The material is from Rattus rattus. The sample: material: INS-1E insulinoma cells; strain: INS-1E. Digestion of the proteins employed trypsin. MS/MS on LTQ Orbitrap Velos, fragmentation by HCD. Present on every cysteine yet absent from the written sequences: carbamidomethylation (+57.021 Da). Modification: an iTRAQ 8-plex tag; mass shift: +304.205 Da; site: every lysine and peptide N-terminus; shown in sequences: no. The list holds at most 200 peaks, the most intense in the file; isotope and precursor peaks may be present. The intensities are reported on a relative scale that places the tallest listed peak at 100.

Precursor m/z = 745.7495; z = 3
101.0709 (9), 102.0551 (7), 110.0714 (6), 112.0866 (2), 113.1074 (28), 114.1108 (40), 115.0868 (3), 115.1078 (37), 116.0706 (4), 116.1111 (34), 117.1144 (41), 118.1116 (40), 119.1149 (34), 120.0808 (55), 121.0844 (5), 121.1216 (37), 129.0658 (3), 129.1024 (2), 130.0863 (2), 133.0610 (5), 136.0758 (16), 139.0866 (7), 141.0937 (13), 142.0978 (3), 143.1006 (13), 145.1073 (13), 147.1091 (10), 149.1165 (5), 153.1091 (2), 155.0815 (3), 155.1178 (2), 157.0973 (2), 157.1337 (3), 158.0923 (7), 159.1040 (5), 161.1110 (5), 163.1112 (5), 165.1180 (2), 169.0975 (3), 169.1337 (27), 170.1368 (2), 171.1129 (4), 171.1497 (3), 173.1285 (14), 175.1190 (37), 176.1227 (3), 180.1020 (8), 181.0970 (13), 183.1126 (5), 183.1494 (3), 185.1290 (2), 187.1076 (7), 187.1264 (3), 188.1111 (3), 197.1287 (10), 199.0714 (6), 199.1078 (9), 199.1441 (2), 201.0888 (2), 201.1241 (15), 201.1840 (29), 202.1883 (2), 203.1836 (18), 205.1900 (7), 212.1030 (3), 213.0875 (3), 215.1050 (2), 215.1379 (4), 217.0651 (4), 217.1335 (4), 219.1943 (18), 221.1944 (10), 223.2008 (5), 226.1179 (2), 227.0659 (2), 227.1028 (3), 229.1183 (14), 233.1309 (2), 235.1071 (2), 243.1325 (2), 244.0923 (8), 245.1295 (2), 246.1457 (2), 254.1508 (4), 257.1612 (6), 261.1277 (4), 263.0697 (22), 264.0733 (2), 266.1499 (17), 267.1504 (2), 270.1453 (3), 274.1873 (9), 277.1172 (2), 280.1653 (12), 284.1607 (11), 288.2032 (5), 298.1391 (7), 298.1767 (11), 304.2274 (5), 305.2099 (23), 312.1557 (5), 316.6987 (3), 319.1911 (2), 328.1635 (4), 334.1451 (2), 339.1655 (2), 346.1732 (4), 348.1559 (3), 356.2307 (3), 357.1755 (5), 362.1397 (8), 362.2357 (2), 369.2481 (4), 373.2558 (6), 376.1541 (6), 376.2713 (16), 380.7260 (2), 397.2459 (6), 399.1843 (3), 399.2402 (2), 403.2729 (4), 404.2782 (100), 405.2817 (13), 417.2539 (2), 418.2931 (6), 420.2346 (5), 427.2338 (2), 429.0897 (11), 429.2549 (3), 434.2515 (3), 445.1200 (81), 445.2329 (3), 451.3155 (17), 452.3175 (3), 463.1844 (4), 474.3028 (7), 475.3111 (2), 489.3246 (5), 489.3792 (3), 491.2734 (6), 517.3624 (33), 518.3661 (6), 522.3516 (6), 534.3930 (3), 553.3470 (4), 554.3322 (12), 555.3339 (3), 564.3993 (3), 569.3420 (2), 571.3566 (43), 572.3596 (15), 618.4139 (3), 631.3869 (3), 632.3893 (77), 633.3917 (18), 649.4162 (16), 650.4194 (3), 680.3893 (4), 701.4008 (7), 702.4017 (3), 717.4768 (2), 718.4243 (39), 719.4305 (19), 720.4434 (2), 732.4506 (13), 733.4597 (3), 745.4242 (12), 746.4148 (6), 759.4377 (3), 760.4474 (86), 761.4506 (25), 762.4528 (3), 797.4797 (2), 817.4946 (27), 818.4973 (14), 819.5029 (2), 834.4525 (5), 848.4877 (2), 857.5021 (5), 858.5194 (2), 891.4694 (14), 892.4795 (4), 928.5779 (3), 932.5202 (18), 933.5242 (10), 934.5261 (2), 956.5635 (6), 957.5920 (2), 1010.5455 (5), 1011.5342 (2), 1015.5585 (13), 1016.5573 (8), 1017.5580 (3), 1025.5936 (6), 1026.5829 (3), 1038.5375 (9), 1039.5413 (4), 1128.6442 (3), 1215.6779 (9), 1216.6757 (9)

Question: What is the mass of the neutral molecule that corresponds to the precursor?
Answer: The m/z less the proton mass (1.00728), all multiplied by 3, is 2234.227 Da.

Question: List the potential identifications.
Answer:
1. VLDQPVSLM[Oxidation]DVFPTVVR, secure, 99%

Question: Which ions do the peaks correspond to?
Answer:
ion	m/z
imm Q	101.0709
imm R-17	112.0866
reporter	113.1074
reporter	114.1108
reporter	115.1078
reporter	116.1111
reporter	117.1144
reporter	118.1116
reporter	119.1149
reporter	121.1216
y1-17	158.0923
int(VS-18)	169.0975
int(PV-28)	169.1337
int(PV-28) 13C	170.1368
int(PT-28)	171.1129
int(VV-28)	171.1497
int(SL-28)	173.1285
y1	175.1190
y1 13C	176.1227
int(PT-18)	181.0970
int(SL-18)	183.1126
int(VS)	187.1076
int(PV)	197.1287
int(PT)	199.1078
int(VV)	199.1441
int(SL)	201.1241
int(DV)	215.1050
int(FP-28)	217.1335
int(QP)	226.1179
int(LD)	229.1183
int(LM[Oxidation]-28)	233.1309
int(DQ)	244.0923
int(FP)	245.1295
y2-17	257.1612
int(LM[Oxidation])	261.1277
int(M[Oxidation]D)	263.0697
int(M[Oxidation]D) 13C	264.0733
int(PVS-18)	266.1499
int(PVS-18) 13C	267.1504
y2	274.1873
int(PTV-18)	280.1653
int(PVS)	284.1607
int(PTV)	298.1767
cleaved tag	305.2099
int(FPT-18)	328.1635
int(FPT)	346.1732
int(SLM[Oxidation])	348.1559
y3-17	356.2307
int(LDQ)	357.1755
int(M[Oxidation]DV)	362.1397
y3	373.2558
int(LM[Oxidation]D)	376.1541
int(PVSL)	397.2459
b1	404.2782
b1 13C	405.2817
int(SLM[Oxidation]D)	463.1844
y4	474.3028
y4 13C	475.3111
b2	517.3624
b2 13C	518.3661
y5-18	553.3470
y5-17	554.3322
y5-17 13C	555.3339
y5	571.3566
y5 13C	572.3596
b3	632.3893
b3 13C	633.3917
y6-17	701.4008
y6-17 13C	702.4017
y6	718.4243
y6 13C	719.4305
y6 13C2	720.4434
a4	732.4506
a4 13C	733.4597
b4	760.4474
b4 13C	761.4506
b4 13C2	762.4528
y7	817.4946
y7 13C	818.4973
y7 13C2	819.5029
b5	857.5021
b5 13C	858.5194
a6	928.5779
y8	932.5202
y8 13C	933.5242
y8 13C2	934.5261
b6	956.5635
y9-64	1015.5585
y9-64 13C	1016.5573
y9-64 13C2	1017.5580
b7-18	1025.5936
b7-17	1026.5829
y10-64	1128.6442
y11-64	1215.6779
y11-64 13C	1216.6757

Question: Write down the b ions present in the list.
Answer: b1, b2, b3, b4, b5 and b6.